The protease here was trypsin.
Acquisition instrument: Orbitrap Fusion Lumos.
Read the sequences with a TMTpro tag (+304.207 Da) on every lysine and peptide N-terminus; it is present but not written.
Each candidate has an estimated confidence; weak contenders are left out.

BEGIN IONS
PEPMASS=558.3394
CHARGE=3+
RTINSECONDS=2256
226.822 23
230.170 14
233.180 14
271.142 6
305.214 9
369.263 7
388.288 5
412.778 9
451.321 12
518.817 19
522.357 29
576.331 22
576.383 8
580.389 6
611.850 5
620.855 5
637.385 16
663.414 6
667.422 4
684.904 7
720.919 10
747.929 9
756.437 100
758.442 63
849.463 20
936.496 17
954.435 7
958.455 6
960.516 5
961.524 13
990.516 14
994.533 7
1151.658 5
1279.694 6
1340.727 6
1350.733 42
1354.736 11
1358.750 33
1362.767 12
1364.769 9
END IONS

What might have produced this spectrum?
- KSPDDAK	confident

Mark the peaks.
| m/z | ion |
|---|---|
| 522.357 | y2 |
| 576.331 | b5²⁺ |
| 849.463 | y5 |
| 518.817 | b4²⁺ |
| 936.496 | y6 |
| 637.385 | y3 |
| 451.321 | y1 |
| 305.214 | intact tag |
| 412.778 | b2²⁺ |
| 369.263 | b1²⁺ |
| 1151.658 | b5 |
| 611.850 | b6²⁺ |

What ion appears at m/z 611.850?
That's b6²⁺ at m/z 611.850, in other words the first 6 residues (KSPDDA), charge 2+.

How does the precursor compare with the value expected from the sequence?
Computed m/z 558.3399, giving -0.8 ppm error.

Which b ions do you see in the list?
b1, b2, b4, b5 and b6.

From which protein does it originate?
Phytoene dehydrogenase (Bd1724, Q6MMB2), residues 116 to 122.